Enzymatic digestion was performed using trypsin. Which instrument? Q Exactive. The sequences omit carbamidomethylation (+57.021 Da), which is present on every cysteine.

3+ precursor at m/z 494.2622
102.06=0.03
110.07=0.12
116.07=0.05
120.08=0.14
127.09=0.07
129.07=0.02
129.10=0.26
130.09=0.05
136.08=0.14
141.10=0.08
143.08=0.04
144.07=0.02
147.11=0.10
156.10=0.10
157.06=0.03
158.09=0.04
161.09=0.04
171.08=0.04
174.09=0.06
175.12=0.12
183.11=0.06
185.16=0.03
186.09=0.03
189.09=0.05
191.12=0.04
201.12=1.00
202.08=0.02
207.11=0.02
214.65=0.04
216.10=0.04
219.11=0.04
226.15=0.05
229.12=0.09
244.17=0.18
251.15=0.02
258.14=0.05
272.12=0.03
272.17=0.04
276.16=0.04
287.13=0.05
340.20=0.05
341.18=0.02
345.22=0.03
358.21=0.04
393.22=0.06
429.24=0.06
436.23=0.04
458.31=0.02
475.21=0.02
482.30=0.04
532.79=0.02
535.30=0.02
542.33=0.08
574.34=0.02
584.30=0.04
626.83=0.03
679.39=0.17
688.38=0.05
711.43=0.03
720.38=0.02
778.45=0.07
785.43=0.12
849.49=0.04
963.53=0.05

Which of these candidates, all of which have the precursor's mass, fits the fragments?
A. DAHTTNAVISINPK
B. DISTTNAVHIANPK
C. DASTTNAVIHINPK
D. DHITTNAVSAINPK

B; DISTTNAVHIANPK. In terms of matched b and y ions, the counts are 3 for A, 13 for B, 3 for C and 4 for D.

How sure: very strong, 99%
Marked peaks: 110.07: immonium H | 129.10: y1-H2O | 130.09: y1-NH3 | 147.11: y1 | 158.09: int(NA-CO) | 161.09: int(ST-CO) | 171.08: int(ST-H2O) | 186.09: int(NA) | 189.09: int(ST) | 201.12: a2 | 216.10: int(TN) | 226.15: y2-H2O | 229.12: b2 | 244.17: y2 | 251.15: int(HI) | 287.13: int(TNA) | 340.20: y6²⁺ | 341.18: y3-NH3 | 358.21: y3 | 429.24: y4 | 436.23: int(HIAN) | 532.79: y10²⁺ | 542.33: y5 | 626.83: y12²⁺ | 679.39: y6 | 778.45: y7 | 849.49: y8 | 963.53: y9